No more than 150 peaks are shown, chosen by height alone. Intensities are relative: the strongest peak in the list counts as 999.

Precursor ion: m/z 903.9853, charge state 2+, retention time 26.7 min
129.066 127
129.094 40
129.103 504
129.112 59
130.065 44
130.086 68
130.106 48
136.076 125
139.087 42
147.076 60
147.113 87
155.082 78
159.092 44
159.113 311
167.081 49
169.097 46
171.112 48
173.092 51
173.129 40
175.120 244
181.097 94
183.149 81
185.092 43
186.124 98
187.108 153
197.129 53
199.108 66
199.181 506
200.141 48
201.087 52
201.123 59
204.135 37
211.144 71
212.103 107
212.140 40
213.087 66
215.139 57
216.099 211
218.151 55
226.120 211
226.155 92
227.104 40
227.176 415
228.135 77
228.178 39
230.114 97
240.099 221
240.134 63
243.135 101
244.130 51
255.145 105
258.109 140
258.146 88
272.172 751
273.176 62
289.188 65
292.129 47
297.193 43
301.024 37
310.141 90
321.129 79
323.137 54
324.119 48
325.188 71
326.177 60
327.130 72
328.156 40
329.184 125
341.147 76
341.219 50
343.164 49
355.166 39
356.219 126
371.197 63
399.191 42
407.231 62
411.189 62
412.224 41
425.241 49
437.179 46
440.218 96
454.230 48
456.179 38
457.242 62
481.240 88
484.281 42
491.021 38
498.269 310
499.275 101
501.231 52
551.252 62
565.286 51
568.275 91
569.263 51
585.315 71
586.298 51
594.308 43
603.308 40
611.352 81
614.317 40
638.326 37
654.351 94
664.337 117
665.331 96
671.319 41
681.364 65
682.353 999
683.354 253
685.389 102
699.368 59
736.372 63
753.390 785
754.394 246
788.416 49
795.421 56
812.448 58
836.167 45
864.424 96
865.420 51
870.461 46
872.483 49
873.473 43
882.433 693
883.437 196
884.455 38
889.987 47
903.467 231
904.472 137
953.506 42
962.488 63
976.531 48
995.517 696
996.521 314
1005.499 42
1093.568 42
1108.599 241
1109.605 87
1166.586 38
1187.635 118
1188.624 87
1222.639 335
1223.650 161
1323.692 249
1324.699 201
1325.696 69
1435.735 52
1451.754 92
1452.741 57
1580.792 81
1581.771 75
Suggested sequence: LLEQTNLLEAPSPEPR [99%]
Modified residues: none | Chemical formula: C79H131N21O27 | Monoisotopic mass: 1805.9523 Da | Bonds covered: 12 of 15 | Protein match: Mechanosensitive ion channel family protein (NITMOv2_4803, A0A0K2GJQ5) | Taxon: Nitrospira moscoviensis | Order not shown by the fragments: P11-S12, P13-E14
Peak identities: 682.353 y(6)+, 753.390 y(7)+, 272.172 y(2)+, 995.517 y(9)+, 882.433 y(8)+, 199.181 a(2)+, 227.176 b(2)+, 1222.639 y(11)+, 996.521 y(9)+ isotope, 498.269 y(4)+, 683.354 y(6)+ isotope, 1323.692 y(12)+, 754.394 y(7)+ isotope, 175.120 y(1)+, 1108.599 y(10)+, 240.099 int EQ-H2O, 216.099 int TN, 1324.699 y(12)+ isotope, 883.437 y(8)+ isotope, 1223.650 y(11)+ isotope, 258.109 int EQ, 356.219 b(3)+, 329.184 int TNL, 664.337 y(6)-H2O+, 212.103 int QT-H2O, 255.145 y(2)-NH3+, 243.135 int LE, 499.275 y(4)+ isotope, 230.114 int QT, 665.331 y(6)-NH3+, 864.424 y(8)-H2O+, 1451.754 y(13)+, 568.275 y(5)-NH3+, 481.240 y(4)-NH3+, 1109.605 y(10)+ isotope, 1580.792 y(14)+, 228.135 int NL, 1325.696 y(12)+ 2nd isotope, 199.108 int PE-CO, 681.364 b(6)-H2O+, 411.189 int PSPE, 457.242 int QTNL, 273.176 y(2)+ isotope, 129.112 R immonium, 699.368 b(6)+, 812.448 b(7)+, 215.139 int LE-CO, 795.421 b(7)-NH3+, 201.087 int EA, 173.092 int EA-CO, 865.420 y(8)-H2O+ isotope, 341.219 int NLL, 167.081 int PS-H2O, 200.141 int NL-CO, 169.097 int AP, 185.092 int PS, 484.281 b(4)+, 603.308 y(11)-NH3++, 227.104 int PE, 228.178 b(2)+ isotope

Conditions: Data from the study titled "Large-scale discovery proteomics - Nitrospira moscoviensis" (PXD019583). Taxon: Nitrospira moscoviensis. Experimental condition: strain: M-1; genome: NZ_CP011801.1; material: cells; medium: NOB mineral salts medium with nitrite; setting: membrane bioreactor, steady state; extract: membrane protein fraction (DDM solubilised). The protein sample was treated with trypsin for digestion. The instrument used was Q Exactive.